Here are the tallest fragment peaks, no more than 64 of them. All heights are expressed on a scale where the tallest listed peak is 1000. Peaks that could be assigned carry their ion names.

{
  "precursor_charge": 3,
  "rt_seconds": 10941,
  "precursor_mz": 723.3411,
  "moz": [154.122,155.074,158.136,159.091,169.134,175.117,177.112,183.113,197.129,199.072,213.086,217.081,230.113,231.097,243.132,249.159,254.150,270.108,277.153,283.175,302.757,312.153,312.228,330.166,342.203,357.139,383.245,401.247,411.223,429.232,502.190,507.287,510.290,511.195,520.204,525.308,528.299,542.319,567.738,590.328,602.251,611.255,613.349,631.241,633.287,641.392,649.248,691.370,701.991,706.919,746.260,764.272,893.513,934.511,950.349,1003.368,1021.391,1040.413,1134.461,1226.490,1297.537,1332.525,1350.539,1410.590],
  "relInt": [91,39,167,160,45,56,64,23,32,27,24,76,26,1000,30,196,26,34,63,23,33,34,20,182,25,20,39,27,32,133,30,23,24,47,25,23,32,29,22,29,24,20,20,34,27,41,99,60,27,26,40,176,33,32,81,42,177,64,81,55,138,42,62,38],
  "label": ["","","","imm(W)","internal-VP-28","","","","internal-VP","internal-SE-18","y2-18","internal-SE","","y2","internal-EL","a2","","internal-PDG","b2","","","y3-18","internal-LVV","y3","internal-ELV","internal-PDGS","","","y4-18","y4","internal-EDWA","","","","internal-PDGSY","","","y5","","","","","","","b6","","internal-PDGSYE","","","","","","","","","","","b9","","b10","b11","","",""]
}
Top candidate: YLPDGSYEDWAISELVVPD
Confidence: very strong
Modified residues: none | Calculated monoisotopic mass: 2166.9997 Da | Error: +0.8 ppm | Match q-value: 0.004 | Protein: Uncharacterized protein (CHLRE_01g002200v5, A0A2K3E4T4) | Position in protein: 114-132 | Measured neutral mass: 2167.001 Da

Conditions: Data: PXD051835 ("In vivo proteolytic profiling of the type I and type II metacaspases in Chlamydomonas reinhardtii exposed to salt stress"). The sample was prepared from Chlamydomonas reinhardtii. Digestion was done with trypsin. MS used: Q Exactive HF.